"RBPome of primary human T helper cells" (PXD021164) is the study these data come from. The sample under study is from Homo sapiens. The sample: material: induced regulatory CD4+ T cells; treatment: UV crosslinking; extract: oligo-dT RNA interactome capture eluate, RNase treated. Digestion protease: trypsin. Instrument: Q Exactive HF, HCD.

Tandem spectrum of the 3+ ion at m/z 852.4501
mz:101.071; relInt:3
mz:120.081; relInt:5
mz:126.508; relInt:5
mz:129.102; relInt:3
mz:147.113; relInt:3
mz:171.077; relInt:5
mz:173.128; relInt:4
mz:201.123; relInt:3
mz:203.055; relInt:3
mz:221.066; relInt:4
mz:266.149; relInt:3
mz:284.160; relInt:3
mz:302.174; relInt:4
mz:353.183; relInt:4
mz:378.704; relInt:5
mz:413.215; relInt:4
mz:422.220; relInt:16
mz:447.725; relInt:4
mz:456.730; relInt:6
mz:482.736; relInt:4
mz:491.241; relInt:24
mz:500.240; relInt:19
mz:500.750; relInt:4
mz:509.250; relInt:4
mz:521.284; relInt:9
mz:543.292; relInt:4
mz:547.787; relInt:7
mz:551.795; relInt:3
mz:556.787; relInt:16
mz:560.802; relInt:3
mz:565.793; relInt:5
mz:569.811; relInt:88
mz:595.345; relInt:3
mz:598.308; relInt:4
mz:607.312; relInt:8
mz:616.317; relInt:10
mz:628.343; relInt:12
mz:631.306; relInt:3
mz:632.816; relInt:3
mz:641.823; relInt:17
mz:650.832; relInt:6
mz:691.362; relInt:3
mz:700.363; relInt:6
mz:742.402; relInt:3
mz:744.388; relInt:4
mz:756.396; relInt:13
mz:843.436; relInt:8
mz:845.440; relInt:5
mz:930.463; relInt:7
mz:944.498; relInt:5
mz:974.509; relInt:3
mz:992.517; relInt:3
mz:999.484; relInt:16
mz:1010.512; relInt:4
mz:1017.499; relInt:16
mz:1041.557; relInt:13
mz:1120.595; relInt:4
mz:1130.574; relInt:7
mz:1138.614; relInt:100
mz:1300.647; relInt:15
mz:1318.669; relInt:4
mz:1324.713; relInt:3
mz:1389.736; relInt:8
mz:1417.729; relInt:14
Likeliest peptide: RETIQQSSSLTSVPPTTFSLTFK
Posterior probability: 99%
Modified residues: none; Molecular formula: C113H183N29O38; Calculated mass: 2554.3279 Da; Cleavages seen: 14 of 22
Fragment annotation:
| m/z | ion |
|---|---|
| 101.071 | Imm-Q |
| 120.081 | Imm-F |
| 129.102 | y(1)-H2O |
| 147.113 | y(1) |
| 173.128 | internal SL-CO |
| 201.123 | internal SL |
| 266.149 | internal SVP-H2O |
| 284.160 | internal SVP |
| 378.704 | b(6)^2 |
| 413.215 | b(7)-H2O^2 |
| 422.220 | b(7)^2 |
| 456.730 | b(8)-H2O^2 |
| 500.240 | b(9)-H2O^2 |
| 509.250 | b(9)^2 |
| 521.284 | y(9)^2 |
| 556.787 | b(10)-H2O^2 |
| 560.802 | y(10)-H2O^2 |
| 565.793 | b(10)^2 |
| 569.811 | y(10)^2 |
| 595.345 | y(5) |
| 607.312 | b(11)-H2O^2 |
| 616.317 | b(11)^2 |
| 628.343 | b(5) |
| 631.306 | internal PPTTFS |
| 650.832 | b(12)-H2O^2 |
| 700.363 | b(13)-H2O^2 |
| 742.402 | y(6) |
| 756.396 | b(6) |
| 843.436 | b(7) |
| 930.463 | b(8) |
| 944.498 | y(8) |
| 999.484 | b(9)-H2O |
| 1017.499 | b(9) |
| 1041.557 | y(9) |
| 1120.595 | y(10)-H2O |
| 1130.574 | b(10) |
| 1138.614 | y(10) |
| 1300.647 | b(12)-H2O |
| 1318.669 | b(12) |
| 1324.713 | y(12) |
| 1389.736 | a(13) |
| 1417.729 | b(13) |